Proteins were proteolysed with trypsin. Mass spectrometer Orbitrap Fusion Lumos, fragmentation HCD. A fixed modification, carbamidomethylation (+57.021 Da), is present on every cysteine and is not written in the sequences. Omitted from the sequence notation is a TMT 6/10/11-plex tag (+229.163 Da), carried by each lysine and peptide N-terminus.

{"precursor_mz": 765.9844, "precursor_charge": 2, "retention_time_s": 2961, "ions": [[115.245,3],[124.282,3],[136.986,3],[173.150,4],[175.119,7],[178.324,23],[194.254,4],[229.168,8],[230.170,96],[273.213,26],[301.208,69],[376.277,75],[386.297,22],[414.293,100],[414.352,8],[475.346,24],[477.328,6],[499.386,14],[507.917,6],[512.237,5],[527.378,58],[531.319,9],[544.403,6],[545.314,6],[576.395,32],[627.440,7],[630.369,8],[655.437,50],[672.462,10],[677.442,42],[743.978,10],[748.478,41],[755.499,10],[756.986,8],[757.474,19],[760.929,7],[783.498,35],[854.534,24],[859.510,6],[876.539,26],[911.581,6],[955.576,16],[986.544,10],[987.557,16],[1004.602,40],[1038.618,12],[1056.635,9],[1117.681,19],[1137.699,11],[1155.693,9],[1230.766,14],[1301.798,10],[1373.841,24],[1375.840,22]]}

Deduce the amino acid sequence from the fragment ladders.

Precursor m/z = 765.9844, charge = 2+, neutral mass = 1529.954 Da.

y ions: C-terminus first, starting mass water plus a proton (19.018):
y1 376.277: +357.259 = K(+229.16)
y2 475.346: +99.069 = V
y3 576.395: +101.049 = T
y4 677.442: +101.047 = T
y5 748.478: +71.036 = A
y6 876.539: +128.061 = Q
y7 1004.602: +128.063 = Q
y8 1117.681: +113.079 = L/I
y9 1230.766: +113.085 = L/I
Final y -> MH+: 300.20 = A with the terminal +229.16

With a proton (1.007) as the starting point, the b ladder from the N-terminus reads:
b1 301.208: +300.201 = A with the terminal +229.16
b2 414.293: +113.085 = L/I
b3 527.378: +113.085 = L/I
b4 655.437: +128.059 = Q
b5 783.498: +128.061 = Q
b6 854.534: +71.036 = A
b7 955.576: +101.042 = T
b8 1056.635: +101.059 = T
b9 1155.693: +99.058 = V
How far from the last b ion to MH+ minus water? 357.26 = K(+229.16)

matched_peptide = ALIQQATTVK; calculated_mass = 1529.955 Da. The masses do not tell L from I, so that choice is not read from the ladders.

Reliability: high
Peak assignments: 376.277: y(1) +K; 475.346: y(2) +V; 576.395: y(3) +T; 677.442: y(4) +T; 748.478: y(5) +A; 876.539: y(6) +Q; 1004.602: y(7) +Q; 1117.681: y(8) +I; 1230.766: y(9) +L; 301.208: b(1) +A; 414.293: b(2) +L; 527.378: b(3) +I; 655.437: b(4) +Q; 783.498: b(5) +Q; 854.534: b(6) +A; 955.576: b(7) +T; 1056.635: b(8) +T; 1155.693: b(9) +V; 859.510: y(6)-NH3; 1038.618: b(8)-H2O; 273.213: a(1); 386.297: a(2); 499.386: a(3); 627.440: a(4); 755.499: a(5); 756.986: precursor-H2O++; 757.474: precursor-NH3++; 230.170: intact tag